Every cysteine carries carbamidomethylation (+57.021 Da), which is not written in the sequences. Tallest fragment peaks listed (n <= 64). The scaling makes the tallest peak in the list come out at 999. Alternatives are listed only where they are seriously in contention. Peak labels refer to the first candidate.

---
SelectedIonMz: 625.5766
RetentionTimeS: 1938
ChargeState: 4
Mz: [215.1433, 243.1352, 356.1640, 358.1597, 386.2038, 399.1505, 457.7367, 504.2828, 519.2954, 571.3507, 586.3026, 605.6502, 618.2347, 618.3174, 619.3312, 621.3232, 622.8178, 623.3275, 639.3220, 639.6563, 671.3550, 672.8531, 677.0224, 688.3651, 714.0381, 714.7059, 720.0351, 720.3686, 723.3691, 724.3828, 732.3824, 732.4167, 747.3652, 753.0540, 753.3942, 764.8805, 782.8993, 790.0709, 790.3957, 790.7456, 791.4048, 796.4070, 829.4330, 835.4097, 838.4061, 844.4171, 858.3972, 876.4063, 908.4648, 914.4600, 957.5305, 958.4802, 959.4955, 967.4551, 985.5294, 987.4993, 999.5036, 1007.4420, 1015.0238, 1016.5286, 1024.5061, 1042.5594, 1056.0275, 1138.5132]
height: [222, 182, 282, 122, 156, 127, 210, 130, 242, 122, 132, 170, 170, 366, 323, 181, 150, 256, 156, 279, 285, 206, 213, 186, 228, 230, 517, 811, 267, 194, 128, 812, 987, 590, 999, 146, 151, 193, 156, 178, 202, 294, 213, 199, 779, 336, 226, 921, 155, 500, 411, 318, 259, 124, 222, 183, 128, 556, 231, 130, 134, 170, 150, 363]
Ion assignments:
ion	m/z
y_7	688.3651
y_9	914.4600
y_9^2	457.7367
y_10	1042.5594
y_11^2	586.3026
y_16^3	605.6502
y_17^2	958.4802
y_17^3	639.3220
y_18^2	1015.0238
y_18^3	677.0224
y_19^3	720.0351
y_20^3	753.0540
b_2	243.1352
y_15-NH3^2	835.4097
b_12-H2O^2	720.3686
a_2	215.1433
p-NH3^4	621.3232
int(EVE)	358.1597
int(PEGD)	399.1505
y_17^3 iso1	639.6563
y_20^3 iso1	753.3942
Match: LEVEITKEEKEEKPEGDAALNK (90%)
Mods: none
Mass error: +0.8 ppm
Matched intensity: 35%
Backbone bonds with an ion: 9 of 21
Residues whose order the peaks leave open: L1-E2, K7-E11, P14-E15, G16-K22
Looks chimeric with: ELMEENESLR, charge 2, m/z 625.29; its peaks: y_4 504.2828, y_5 618.3174, y_6 747.3652, y_7 876.4063, y_8 1007.4420

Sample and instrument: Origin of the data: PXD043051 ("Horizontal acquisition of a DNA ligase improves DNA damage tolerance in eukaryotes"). The sample was sourced from Adineta vaga. Sample details: material: whole animal soluble protein extract. Protein digestion was performed with trypsin. Measured on timsTOF Pro.